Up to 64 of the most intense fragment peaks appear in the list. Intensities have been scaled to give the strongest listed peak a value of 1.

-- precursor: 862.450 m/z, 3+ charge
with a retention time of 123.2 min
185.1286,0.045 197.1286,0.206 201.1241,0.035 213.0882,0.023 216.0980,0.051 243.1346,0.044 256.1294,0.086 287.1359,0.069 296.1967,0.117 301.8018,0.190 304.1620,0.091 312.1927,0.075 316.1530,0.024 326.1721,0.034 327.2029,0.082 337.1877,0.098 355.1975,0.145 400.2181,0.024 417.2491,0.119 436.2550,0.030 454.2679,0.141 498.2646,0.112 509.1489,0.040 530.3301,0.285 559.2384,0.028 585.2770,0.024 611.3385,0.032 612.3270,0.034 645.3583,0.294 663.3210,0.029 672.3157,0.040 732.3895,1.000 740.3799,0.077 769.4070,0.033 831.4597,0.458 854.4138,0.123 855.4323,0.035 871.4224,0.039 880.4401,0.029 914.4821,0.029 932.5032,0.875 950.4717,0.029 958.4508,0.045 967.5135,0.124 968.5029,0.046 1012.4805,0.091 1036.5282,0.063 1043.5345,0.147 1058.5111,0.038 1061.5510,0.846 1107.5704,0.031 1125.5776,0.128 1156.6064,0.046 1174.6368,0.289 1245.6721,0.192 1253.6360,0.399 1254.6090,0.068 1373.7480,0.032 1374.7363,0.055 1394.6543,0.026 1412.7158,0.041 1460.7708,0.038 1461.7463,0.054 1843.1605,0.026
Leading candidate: SAPVVSDIENLSQALETVSDLLER
Conf.: high, 99%
Mods: none
Elemental formula: C110H185N29O42
Theoretical neutral mass: 2584.3232 Da
Explained intensity: 75%
Protein's organism: Sordaria macrospora
Measured neutral mass: 2584.328 Da
Residues whose order the peaks leave open: S1-P3, S6-I8, E9-L11, E23-R24
Peaks accounted for:
- 304.1620: y2
- 417.2491: y3
- 530.3301: y4
- 645.3583: y5
- 732.3895: y6
- 831.4597: y7
- 932.5032: y8
- 1061.5510: y9
- 1174.6368: y10
- 1245.6721: y11
- 1373.7480: y12
- 1460.7708: y13
- 256.1294: b3
- 355.1975: b4
- 454.2679: b5
- 769.4070: b8
- 1125.5776: b11
- 287.1359: y2-NH3
- 400.2181: y3-NH3
- 1043.5345: y9-H2O
- 1156.6064: y10-H2O
- 337.1877: b4-H2O
- 436.2550: b5-H2O
- 880.4401: b9-H2O
- 1107.5704: b11-H2O
- 327.2029: a4
- 185.1286: internal AL
- 197.1286: internal PV
- 201.1241: internal LS
- 216.0980: internal SQ
- 243.1346: internal IE
- 296.1967: internal PVV
- 316.1530: internal SDI
- 611.3385: internal PVVSDI

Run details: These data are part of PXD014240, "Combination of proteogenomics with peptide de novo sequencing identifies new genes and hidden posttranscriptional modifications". Taxonomy: Sordaria macrospora. Sample details: strain: R19027 (wild type); genotype: wild type; genome: PRJNA391581; material: mycelium; time: 7 days; medium: BMM liquid medium; method: trypsin digestion, pH 8. Digestion enzyme: trypsin.